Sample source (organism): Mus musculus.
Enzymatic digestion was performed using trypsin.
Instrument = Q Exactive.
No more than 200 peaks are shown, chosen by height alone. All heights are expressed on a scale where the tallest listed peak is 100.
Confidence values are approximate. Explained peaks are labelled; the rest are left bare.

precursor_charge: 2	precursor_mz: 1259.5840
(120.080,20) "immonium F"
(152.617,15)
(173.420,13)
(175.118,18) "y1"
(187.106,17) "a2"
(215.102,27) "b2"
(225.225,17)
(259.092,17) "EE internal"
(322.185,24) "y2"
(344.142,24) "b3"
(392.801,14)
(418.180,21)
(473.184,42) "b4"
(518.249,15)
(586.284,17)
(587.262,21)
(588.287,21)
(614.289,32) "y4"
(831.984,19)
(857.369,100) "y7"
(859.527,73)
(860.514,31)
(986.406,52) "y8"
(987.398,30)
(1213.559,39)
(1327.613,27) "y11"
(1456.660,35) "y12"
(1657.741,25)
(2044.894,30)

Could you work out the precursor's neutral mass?
Subtract 1.00728 from the m/z and multiply the result by 2: 2517.153 Da.

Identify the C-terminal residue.
Arginine (R)

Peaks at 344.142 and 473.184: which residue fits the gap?
A residue mass of 129.043, that of glutamate (E), matches the observed gap of 129.042.

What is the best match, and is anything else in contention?
DVEELEFTVEDLIEGGEYEFR
ID confidence: very strong, 99%
Could also be: -

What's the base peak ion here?
m/z 857.369 = y7; the last 7 residues (GGEYEFR), charge 1+.